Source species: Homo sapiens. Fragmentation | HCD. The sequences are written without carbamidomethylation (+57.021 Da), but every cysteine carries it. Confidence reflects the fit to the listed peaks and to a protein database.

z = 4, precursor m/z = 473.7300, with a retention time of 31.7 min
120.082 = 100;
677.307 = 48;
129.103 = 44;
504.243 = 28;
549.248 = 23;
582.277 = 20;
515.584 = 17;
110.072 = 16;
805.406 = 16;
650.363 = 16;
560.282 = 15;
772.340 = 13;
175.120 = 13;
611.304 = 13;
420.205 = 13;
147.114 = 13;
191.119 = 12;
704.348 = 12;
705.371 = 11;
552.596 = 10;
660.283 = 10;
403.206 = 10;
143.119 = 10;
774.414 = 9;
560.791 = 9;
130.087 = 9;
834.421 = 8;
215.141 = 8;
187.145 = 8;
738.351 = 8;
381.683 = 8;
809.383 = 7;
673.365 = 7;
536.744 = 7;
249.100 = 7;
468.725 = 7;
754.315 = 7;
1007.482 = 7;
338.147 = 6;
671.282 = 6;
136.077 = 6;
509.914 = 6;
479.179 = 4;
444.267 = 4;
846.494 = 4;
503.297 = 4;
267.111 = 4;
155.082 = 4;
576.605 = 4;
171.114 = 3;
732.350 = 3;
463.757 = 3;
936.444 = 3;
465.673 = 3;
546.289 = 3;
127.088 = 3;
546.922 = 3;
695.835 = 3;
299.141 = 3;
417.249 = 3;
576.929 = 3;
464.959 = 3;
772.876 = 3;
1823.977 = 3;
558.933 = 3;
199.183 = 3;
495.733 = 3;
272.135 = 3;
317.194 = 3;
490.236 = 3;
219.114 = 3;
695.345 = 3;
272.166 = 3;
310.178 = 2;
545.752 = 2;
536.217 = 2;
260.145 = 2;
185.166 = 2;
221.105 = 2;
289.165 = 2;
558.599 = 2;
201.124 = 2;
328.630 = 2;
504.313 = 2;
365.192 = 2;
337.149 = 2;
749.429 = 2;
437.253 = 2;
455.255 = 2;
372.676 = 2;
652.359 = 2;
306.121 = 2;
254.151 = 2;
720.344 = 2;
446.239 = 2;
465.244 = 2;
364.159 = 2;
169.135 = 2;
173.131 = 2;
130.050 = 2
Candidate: FAEHGETLAMKGLTLNC, good
Mods: only the fixed ones
Elemental formula: C81H130N22O26S2
Cleavages seen: 9 of 16
Observed mass: 1890.891 Da
Residues whose order the peaks leave open: G5-E6, K11-C17
Peak annotations: 110.072: imm. H | 120.082: imm. F | 191.119: a(2)+ | 219.114: b(2)+ | 403.206: y(7)++ | 468.725: y(8)++ | 495.733: y(9)-NH3++ | 504.243: y(9)++ | 515.584: y(14)+++ | 558.599: y(15)+++ | 558.933: y(15)+++ isotope | 560.791: y(10)++ | 582.277: y(16)+++ | 611.304: y(11)++ | 671.282: b(6)+ | 695.345: y(13)-H2O++ | 695.835: y(13)-NH3++ | 704.348: y(13)++ | 754.315: b(7)-H2O+ | 772.876: y(14)++ | 805.406: y(7)+ | 936.444: y(8)+ | 1007.482: y(9)+